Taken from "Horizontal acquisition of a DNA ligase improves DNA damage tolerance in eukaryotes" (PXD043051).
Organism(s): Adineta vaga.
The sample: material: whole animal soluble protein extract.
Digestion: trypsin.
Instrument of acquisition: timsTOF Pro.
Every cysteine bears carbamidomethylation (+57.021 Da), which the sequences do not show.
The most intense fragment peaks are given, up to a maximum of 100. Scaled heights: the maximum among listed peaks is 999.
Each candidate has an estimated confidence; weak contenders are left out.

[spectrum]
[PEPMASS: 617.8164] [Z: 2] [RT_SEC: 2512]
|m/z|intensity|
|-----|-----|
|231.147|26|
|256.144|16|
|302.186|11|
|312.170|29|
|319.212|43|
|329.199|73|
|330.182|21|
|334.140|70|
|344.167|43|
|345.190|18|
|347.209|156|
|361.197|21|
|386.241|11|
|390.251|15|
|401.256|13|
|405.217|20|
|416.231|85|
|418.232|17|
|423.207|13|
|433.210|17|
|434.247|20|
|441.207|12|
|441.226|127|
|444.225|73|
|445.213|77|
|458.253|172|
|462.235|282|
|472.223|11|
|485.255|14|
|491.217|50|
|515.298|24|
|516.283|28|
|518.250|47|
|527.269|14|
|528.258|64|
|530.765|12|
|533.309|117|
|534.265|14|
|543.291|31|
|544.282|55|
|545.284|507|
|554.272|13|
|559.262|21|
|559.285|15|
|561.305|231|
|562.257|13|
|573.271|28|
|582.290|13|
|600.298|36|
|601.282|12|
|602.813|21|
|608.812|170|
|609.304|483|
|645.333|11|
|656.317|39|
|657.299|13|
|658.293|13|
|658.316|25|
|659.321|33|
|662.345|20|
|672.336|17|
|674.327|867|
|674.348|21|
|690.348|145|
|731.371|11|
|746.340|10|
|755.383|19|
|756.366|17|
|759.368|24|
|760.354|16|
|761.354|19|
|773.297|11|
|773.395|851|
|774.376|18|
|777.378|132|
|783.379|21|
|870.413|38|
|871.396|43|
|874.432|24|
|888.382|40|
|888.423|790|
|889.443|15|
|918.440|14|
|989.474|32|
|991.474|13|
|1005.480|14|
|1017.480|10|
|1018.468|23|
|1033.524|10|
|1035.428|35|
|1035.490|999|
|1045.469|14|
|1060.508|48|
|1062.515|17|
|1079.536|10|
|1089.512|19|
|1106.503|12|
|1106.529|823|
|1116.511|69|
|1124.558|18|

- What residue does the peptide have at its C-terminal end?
  It is arginine (R).

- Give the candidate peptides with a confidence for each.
  KAFDVESPWR, 99%

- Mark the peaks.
  319.212 (a3), 329.199 (b3-H2O), 330.182 (b3-NH3), 334.140 (internal AFD), 347.209 (b3), 361.197 (y2), 433.210 (internal AFDV), 441.226 (y3-NH3), 444.225 (b4-H2O), 445.213 (b4-NH3), 458.253 (y3), 462.235 (b4), 491.217 (internal FDVE), 518.250 (y8++), 527.269 (y4-H2O), 528.258 (y4-NH3), 533.309 (a5), 543.291 (b5-H2O), 544.282 (b5-NH3), 545.284 (y4), 561.305 (b5), 608.812 (prec-H2O++), 609.304 (prec-NH3++), 656.317 (y5-H2O), 657.299 (y5-NH3), 672.336 (b6-H2O), 674.327 (y5), 690.348 (b6), 755.383 (y6-H2O), 756.366 (y6-NH3), 759.368 (b7-H2O), 760.354 (b7-NH3), 773.395 (y6), 777.378 (b7), 870.413 (y7-H2O), 871.396 (y7-NH3), 874.432 (b8), 888.423 (y7), 1017.480 (y8-H2O), 1018.468 (y8-NH3), 1035.490 (y8), 1060.508 (b9), 1106.529 (y9)